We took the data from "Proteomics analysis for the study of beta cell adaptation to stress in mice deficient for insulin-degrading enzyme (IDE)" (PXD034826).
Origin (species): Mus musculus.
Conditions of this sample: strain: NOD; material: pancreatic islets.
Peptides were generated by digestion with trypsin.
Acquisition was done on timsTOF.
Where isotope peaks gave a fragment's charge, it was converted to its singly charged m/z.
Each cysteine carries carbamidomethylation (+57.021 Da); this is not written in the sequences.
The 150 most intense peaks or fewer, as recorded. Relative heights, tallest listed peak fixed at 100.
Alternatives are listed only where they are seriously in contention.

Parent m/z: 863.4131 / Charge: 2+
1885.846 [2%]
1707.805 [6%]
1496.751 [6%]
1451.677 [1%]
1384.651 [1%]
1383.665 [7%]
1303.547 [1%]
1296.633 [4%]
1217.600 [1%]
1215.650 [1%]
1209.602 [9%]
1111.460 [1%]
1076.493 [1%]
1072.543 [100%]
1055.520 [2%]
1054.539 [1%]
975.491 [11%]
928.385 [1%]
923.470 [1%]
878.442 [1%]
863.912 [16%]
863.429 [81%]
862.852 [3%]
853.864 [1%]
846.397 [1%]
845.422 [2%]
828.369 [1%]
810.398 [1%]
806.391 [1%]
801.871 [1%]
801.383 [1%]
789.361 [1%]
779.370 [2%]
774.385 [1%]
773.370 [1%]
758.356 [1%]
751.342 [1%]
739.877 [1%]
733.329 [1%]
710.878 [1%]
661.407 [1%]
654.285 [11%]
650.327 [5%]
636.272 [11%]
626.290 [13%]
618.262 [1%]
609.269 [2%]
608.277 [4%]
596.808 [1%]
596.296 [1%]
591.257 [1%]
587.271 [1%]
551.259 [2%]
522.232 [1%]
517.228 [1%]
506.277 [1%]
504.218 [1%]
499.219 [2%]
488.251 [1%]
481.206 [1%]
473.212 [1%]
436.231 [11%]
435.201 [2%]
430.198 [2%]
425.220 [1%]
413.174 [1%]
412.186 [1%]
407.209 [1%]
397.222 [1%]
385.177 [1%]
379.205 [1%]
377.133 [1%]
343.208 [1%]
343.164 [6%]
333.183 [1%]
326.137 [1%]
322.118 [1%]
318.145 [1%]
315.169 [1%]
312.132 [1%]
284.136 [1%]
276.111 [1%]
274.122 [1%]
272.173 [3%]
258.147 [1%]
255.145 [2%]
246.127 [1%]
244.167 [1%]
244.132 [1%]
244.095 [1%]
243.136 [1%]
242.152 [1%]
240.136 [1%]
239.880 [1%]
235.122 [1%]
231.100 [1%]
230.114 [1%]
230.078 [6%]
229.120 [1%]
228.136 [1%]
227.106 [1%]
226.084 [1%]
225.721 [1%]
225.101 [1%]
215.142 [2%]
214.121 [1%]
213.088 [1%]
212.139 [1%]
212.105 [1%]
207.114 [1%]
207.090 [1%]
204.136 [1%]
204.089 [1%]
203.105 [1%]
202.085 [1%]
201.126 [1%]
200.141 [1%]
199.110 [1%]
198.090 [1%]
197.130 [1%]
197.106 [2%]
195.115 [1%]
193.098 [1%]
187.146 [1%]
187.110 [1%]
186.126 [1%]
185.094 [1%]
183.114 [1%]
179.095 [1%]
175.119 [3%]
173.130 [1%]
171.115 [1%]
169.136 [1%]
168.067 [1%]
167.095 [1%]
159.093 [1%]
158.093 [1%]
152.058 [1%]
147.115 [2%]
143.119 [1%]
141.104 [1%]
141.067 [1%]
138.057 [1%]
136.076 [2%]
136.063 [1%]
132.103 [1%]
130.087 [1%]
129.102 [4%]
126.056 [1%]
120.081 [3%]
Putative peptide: NDISSHPPVEGSYAPR
Certainty: very strong
Also possible: nothing close
Modifications: none; Molecular formula: C74H112N22O26; Calculated monoisotopic mass: 1724.8118 Da; Precursor mass error: -0.1 ppm; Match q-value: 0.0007; Taxon: Mus musculus; Measured neutral mass: 1724.812 Da; Residues the ladder does not order: G11-S12
What each peak is: 136.076 immonium Y, 158.093 y1-NH3, 175.119 y1, 195.115 internal PP, 197.106 internal SH-CO, 197.130 internal PV, 202.085 a2, 207.090 internal SH-H2O, 225.101 internal SH, 229.120 internal DI, 230.078 b2, 255.145 y2-NH3, 272.173 y2, 312.132 internal SSH, 315.169 a3, 326.137 b3-NH3, 343.164 b3, 343.208 y3, 412.186 b4-H2O, 430.198 b4, 488.251 y9++, 499.219 b5-H2O, 506.277 y4, 517.228 b5, 596.296 y11-H2O++, 626.290 a6, 636.272 b6-H2O, 650.327 y6, 654.285 b6, 733.329 b7-H2O, 739.877 y14-H2O++, 751.342 b7, 779.370 y7, 806.391 y15++, 878.442 y8, 975.491 y9, 1054.539 y10-H2O, 1055.520 y10-NH3, 1072.543 y10, 1076.493 b10, 1209.602 y11, 1296.633 y12, 1383.665 y13, 1496.751 y14